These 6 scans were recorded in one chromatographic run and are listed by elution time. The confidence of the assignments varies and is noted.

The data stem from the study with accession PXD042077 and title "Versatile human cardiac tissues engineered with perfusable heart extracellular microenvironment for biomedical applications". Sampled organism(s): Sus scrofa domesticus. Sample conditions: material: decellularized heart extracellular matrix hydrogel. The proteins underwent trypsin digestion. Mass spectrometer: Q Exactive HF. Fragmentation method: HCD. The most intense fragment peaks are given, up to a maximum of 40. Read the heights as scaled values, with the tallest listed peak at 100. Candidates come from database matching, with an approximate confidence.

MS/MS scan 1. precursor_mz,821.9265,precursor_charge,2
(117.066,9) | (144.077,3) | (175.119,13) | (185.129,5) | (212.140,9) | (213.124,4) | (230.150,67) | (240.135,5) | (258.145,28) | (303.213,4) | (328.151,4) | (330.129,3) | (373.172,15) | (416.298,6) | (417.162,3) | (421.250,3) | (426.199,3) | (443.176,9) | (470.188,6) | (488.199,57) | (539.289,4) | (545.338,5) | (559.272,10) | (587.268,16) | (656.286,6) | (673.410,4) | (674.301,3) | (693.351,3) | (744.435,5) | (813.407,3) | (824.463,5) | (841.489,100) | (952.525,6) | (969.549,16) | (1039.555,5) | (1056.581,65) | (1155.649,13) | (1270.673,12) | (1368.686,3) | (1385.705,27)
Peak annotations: 841.49 [y7], 230.15 [a2], 1056.58 [y9], 488.20 [b4], 258.15 [b2], 1385.71 [y12], 969.55 [y8], 587.27 [b5], 373.17 [b3], 1155.65 [y10], 175.12 [y1], 1270.67 [y11], 559.27 [a5], 117.07 [a1], 470.19 [b4-H2O], 656.29 [b6-H2O], 416.30 [y3], 952.53 [y8-NH3], 824.46 [y7-NH3], 240.14 [b2-H2O], 744.44 [y6], 545.34 [y4], 1039.56 [y9-NH3], 303.21 [y2], 421.25 [y7++], 330.13 [int DDV], 1368.69 [y12-NH3], 674.30 [b6], 426.20 [int PAQE], 417.16 [int DDVS], 813.41 [precursor-NH3++], 693.35 [y12++]
Possible identities:
* [Carbamidomethyl]-SLDDVSQPAQELKR - 0.70

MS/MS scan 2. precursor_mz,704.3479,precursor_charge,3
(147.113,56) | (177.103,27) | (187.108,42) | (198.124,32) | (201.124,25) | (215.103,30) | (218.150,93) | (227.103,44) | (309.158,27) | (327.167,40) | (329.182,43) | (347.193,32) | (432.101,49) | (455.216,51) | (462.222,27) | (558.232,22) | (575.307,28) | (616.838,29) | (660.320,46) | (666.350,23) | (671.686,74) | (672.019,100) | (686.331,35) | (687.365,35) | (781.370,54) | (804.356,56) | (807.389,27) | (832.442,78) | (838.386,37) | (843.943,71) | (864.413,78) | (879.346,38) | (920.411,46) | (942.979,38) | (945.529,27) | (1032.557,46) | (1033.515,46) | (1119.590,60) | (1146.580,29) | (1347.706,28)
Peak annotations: 672.02 [precursor-H3PO4+++ isotope], 218.15 [y2], 832.44 [y7], 671.69 [precursor-H3PO4+++], 843.94 [y15++], 1119.59 [y10], 147.11 [y1], 781.37 [b7-H3PO4], 455.22 [int PELD], 1032.56 [y9], 227.10 [int EP], 329.18 [y3-H2O], 327.17 [b3-H3PO4], 942.98 [y17-H3PO4++], 879.35 [b7], 686.33 [y6-H2O], 198.12 [b2-H3PO4], 347.19 [y3], 616.84 [y11++], 575.31 [y5], 1347.71 [y12], 462.22 [y4], 945.53 [y8], 201.12 [y2-NH3], 666.35 [b6-H3PO4]
Possible identities:
* KS[Phospho]EPELDLSSIKEIDEAK - 0.98
PTMs: phosphorylation on S2
Calculated mass: 2110.0083 Da
Bonds covered: 12 of 17
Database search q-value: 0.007

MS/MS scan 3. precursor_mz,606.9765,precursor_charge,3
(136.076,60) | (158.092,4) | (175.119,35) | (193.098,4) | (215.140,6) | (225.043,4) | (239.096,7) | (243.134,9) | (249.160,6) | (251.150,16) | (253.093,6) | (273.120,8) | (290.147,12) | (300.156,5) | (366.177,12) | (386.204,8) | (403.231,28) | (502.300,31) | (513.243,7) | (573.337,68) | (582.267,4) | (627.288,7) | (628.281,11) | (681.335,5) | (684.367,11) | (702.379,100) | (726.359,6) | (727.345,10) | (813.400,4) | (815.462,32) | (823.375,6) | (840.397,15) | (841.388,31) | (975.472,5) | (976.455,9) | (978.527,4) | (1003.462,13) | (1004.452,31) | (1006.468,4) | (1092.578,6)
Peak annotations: 702.38 [y6], 573.34 [y5], 136.08 [imm(Y)], 175.12 [y1], 815.46 [y7], 1004.45 [b9], 841.39 [b8], 502.30 [y4], 403.23 [y3], 251.15 [b2], 290.15 [y2], 366.18 [b3], 684.37 [y6-H2O], 628.28 [b5], 727.35 [b6], 243.13 [int IE], 976.46 [a9], 386.20 [y3-NH3], 273.12 [y2-NH3], 513.24 [b4], 215.14 [int IE-CO], 1092.58 [y10], 823.38 [b8-H2O], 253.09 [int HD], 300.16 [int EAV], 158.09 [y1-NH3], 978.53 [y8]
Possible identities:
* LHDFN[Deamidated]VGGYIEAVLDR - 0.50
* LHDFNVGGYIEAVLDR as its M+1 isotope - 0.40

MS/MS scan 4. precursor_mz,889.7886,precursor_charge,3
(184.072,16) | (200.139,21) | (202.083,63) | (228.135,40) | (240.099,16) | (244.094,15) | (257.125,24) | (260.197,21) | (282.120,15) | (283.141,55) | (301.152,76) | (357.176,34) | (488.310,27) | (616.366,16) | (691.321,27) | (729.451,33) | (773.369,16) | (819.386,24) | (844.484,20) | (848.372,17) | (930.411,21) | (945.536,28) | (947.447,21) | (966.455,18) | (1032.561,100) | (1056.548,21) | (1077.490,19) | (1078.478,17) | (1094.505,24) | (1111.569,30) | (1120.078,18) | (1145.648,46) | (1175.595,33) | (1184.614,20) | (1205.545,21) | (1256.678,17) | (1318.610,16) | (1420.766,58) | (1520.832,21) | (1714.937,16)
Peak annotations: 1032.56 [y9], 301.15 [b3], 202.08 [b2], 1420.77 [y12], 283.14 [b3-H2O], 1145.65 [y10], 228.14 [int VQ], 357.18 [int DLQ], 729.45 [y6], 1175.60 [y19-NH3++], 1111.57 [y18-NH3++], 945.54 [y8], 488.31 [y4], 257.13 [int QQ], 260.20 [y2], 200.14 [int VQ-CO], 844.48 [y7], 1120.08 [y18++], 1256.68 [y11-NH3], 184.07 [b2-H2O], 616.37 [y5], 282.12 [int SH[Carbamidomethyl]], 244.09 [int QD]
Possible identities:
* NSVQQFYSH[Carbamidomethyl]VFQISTDLQDLIK - 0.65

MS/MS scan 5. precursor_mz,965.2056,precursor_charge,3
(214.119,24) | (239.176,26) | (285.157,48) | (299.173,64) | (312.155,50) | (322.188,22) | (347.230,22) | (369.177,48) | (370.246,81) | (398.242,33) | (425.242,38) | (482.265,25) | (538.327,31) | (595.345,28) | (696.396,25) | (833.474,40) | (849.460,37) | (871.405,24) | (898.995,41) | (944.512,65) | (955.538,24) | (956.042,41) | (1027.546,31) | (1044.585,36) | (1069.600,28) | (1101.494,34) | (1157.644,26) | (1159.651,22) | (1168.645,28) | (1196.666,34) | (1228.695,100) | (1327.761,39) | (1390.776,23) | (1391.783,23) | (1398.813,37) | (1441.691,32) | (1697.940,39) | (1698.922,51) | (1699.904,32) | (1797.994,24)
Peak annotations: no assignments
Possible identities: unidentified

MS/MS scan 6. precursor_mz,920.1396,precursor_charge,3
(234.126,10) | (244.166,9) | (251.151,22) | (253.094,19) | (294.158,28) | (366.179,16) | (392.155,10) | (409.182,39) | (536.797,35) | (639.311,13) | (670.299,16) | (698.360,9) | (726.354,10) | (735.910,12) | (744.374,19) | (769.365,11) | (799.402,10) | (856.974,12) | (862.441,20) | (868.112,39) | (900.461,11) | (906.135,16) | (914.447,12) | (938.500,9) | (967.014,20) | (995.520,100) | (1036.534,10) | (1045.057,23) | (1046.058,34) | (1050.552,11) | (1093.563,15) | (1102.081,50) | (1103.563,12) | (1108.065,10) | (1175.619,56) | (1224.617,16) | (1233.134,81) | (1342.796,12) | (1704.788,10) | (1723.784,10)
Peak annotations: 995.52 [y18++], 1233.13 [y22++], 1175.62 [y21++], 1102.08 [y20++], 868.11 [y23+++], 409.18 [b3], 536.80 [y9++], 294.16 [b2], 1045.06 [y19++], 967.01 [y17++], 253.09 [int HD], 670.30 [b5], 1224.62 [y22-NH3++], 1093.56 [y20-NH3++], 735.91 [y13++], 856.97 [y15++], 914.45 [precursor-NH3+++], 769.37 [b6], 1036.53 [y19-NH3++], 938.50 [y16++]
Possible identities:
* [Carbamyl]-LHDFNVGGYIEAVLDRNLAENISR - 0.40